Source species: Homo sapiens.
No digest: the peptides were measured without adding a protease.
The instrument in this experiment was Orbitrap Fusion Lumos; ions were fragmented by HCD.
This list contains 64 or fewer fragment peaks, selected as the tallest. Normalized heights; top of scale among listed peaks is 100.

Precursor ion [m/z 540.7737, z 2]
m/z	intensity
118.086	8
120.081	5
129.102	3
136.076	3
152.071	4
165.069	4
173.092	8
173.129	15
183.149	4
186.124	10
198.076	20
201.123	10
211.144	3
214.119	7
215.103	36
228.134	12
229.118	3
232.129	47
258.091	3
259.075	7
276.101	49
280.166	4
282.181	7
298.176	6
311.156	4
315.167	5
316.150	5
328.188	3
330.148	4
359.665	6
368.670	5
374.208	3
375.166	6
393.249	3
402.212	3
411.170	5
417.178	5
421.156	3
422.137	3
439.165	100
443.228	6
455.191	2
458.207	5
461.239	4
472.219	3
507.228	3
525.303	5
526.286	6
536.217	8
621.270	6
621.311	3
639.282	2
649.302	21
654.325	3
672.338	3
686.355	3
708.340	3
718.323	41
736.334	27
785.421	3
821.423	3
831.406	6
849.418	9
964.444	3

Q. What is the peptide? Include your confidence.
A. M(ox)QYPISINV - 99%

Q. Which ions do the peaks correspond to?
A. b3 (439.165), b2 (276.101), y2 (232.129), b6-H2O (718.323), y2-NH3 (215.103), b6 (736.334), b5 (649.302), int IS-CO (173.129), int IN (228.134), int IS (201.123), b7 (849.418), b4 (536.217), y1 (118.086), b2-NH3 (259.075), y2-H2O (214.119), b3-CH4SO (375.166), int PIS (298.176), b7-H2O (831.406), int PISIN (525.303), int SIN (315.167), a3 (411.170), int PIS-H2O (280.166), int YPIS (461.239), int PI-CO (183.149), a6 (708.340), Y immonium (136.076), int YPI (374.208), a5 (621.311), a7 (821.423), b7-CH4SO (785.421), int PI (211.144), b4-CH4SO (472.219), b6-CH4SO (672.338), b3-H2O (421.156), b3-NH3 (422.137), b2-H2O (258.091), y3-NH3 (328.188)